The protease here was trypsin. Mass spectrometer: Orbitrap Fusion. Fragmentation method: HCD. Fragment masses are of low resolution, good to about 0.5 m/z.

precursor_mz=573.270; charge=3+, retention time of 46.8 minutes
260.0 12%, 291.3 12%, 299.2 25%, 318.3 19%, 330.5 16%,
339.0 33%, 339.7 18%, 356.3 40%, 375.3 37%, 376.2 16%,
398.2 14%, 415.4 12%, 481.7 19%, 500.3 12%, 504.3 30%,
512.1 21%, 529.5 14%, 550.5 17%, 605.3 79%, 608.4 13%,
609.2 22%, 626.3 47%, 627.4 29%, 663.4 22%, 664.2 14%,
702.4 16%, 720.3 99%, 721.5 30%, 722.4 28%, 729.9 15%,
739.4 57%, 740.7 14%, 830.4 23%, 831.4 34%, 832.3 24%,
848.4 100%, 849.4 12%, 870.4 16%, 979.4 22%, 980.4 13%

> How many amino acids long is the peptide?
Number of residues: 14.

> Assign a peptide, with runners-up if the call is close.
NPYHNIMQDTESLR (prob. 99%)

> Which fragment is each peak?
375.3 (y3); 504.3 (y4); 605.3 (y5); 720.3 (y6); 848.4 (y7); 979.4 (y8); 512.1 (b4); 626.3 (b5); 739.4 (b6); 870.4 (b7); 830.4 (y7-H2O); 663.4 (b11-H2O++ or y11-H2O++); 721.5 (y6 iso1); 849.4 (y7 iso1); 980.4 (y8 iso1)

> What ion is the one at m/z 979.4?
m/z 979.4 is assigned as y8, that is, the last 8 residues (MQDTESLR), charge 1+.

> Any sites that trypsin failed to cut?
The peptide contains none.